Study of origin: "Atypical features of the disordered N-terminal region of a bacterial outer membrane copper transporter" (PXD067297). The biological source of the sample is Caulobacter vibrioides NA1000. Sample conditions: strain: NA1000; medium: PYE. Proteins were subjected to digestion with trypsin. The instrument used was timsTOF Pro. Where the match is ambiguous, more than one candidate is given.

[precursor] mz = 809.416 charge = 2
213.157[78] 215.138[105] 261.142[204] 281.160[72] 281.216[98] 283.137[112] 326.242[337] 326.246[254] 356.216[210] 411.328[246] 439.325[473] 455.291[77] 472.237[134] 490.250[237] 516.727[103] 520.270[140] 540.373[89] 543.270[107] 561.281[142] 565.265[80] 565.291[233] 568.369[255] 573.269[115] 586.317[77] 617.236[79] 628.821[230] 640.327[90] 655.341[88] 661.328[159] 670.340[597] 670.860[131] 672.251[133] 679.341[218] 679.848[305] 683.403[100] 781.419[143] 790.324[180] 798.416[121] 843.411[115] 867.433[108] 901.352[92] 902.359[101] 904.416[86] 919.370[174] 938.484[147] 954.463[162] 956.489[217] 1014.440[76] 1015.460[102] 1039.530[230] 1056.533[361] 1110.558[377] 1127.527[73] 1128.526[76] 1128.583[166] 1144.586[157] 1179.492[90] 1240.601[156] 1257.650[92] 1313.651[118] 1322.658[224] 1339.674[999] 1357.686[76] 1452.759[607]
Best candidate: VLLIEDDSATAQTIE [confident, 99%]
Mods: none; Formula: C69H116N16O28; Calculated mass: 1616.8145 Da; Share of listed intensity explained: 49%; Bonds covered: 10 of 14
Marked peaks: 213.157 = b2, 215.138 = int. TI, 261.142 = y2, 326.246 = b3, 356.216 = int. LIE, 411.328 = a4, 439.325 = b4, 472.237 = y4-H2O, 490.250 = y4, 540.373 = a5, 543.270 = y5-H2O, 561.281 = y5, 568.369 = b5, 683.403 = b6, 798.416 = b7, 867.433 = b8-H2O, 938.484 = b9-H2O, 956.489 = b9, 1039.530 = b10-H2O, 1110.558 = b11-H2O, 1128.583 = b11, 1179.492 = y11, 1339.674 = b13-H2O, 1357.686 = b13, 1452.759 = b14-H2O